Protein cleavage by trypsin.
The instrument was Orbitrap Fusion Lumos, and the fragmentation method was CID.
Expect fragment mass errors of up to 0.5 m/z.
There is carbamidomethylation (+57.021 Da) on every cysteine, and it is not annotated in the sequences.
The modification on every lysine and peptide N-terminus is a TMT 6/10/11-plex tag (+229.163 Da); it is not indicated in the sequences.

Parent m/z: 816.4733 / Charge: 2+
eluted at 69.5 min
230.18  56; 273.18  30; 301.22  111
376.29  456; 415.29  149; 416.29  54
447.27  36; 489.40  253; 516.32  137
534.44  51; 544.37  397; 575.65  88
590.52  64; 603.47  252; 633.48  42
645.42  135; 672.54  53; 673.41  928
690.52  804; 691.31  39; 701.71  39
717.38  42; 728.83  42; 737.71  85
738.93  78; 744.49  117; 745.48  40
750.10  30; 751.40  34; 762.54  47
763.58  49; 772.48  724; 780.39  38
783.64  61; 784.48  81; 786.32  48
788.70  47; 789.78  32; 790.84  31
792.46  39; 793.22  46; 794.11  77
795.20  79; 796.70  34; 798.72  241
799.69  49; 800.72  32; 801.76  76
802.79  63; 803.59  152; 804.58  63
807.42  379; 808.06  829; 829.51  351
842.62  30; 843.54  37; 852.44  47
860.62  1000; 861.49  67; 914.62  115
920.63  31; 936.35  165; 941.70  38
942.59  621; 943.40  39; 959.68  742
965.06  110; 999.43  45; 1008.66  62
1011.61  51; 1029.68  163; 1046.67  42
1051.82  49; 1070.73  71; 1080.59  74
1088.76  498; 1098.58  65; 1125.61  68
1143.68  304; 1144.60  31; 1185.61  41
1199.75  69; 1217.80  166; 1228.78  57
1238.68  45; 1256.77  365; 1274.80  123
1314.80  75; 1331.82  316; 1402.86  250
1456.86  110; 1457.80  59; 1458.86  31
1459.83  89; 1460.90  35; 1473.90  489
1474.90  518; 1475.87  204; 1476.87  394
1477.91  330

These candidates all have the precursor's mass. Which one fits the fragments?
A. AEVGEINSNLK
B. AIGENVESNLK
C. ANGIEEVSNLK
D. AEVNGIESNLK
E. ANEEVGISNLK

The peptide is ANEEVGISNLK (E).

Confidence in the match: 99%
Matched peaks: b1+ 301.22; y1+ 376.29; b2+ 415.29; b2+ iso1 416.29; y2+ 489.40; a3+ 516.32; b3+ 544.37; y3+ 603.47; a4+ 645.42; y4-H2O+ 672.54; b4+ 673.41; y4+ 690.52; a5+ 744.49; b5+ 772.48; y5+ 803.59; y5+ iso1 804.58; precursor-H2O++ 807.42; b6+ 829.51; y6-H2O+ 842.62; y6-NH3+ 843.54; y6+ 860.62; y6+ iso1 861.49; a7+ 914.62; y7-H2O+ 941.70; b7+ 942.59; b7+ iso1 943.40; y7+ 959.68; b8-H2O+ 1011.61; b8+ 1029.68; y8-H2O+ 1070.73; y8+ 1088.76; b9-H2O+ 1125.61; b9+ 1143.68; b9+ iso1 1144.60; y9-H2O+ 1199.75; y9+ 1217.80; a10+ 1228.78; b10-H2O+ 1238.68; b10+ 1256.77; y10-NH3+ 1314.80; y10+ 1331.82